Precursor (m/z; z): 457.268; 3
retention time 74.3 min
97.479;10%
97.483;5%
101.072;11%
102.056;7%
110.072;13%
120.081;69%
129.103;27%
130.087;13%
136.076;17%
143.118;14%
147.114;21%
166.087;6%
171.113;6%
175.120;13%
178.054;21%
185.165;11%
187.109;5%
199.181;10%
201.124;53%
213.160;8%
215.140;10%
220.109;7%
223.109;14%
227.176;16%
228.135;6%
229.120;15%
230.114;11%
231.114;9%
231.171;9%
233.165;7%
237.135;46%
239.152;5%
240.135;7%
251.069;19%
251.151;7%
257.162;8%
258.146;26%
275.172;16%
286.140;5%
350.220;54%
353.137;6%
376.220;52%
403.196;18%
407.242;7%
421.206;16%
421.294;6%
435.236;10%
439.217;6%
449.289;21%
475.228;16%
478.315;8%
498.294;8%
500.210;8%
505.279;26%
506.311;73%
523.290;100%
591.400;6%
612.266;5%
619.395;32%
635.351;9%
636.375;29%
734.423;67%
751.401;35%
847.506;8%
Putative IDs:
  VHLVGIDIFTQK	99%
Modifications: none; Share of listed intensity explained: 75%; Bonds covered: 10 of 11; Precursor neutral mass: 1368.782 Da
Interpreted peaks: [(523.290, "y4"), (506.311, "b5"), (120.081, "imm. F"), (734.423, "b7"), (350.220, "b3"), (201.124, "ID-CO internal"), (376.220, "y3"), (237.135, "b2"), (751.401, "y6"), (619.395, "b6"), (636.375, "y5"), (129.103, "y1-H2O"), (258.146, "y2-NH3"), (505.279, "y4-H2O"), (449.289, "b4"), (147.114, "y1"), (275.172, "y2"), (229.120, "ID internal"), (143.118, "GI-CO internal"), (110.072, "imm. H"), (130.087, "y1-NH3"), (230.114, "TQ internal"), (185.165, "LV-CO internal"), (101.072, "imm. Q"), (213.160, "LV internal"), (478.315, "a5"), (847.506, "b8"), (257.162, "y2-H2O"), (251.151, "HL internal"), (407.242, "HLVG internal"), (421.294, "a4"), (591.400, "a6"), (171.113, "GI internal"), (286.140, "GID internal")]

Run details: The digesting enzyme was trypsin. Tandem mass spectra were obtained on Q Exactive by means of HCD fragmentation.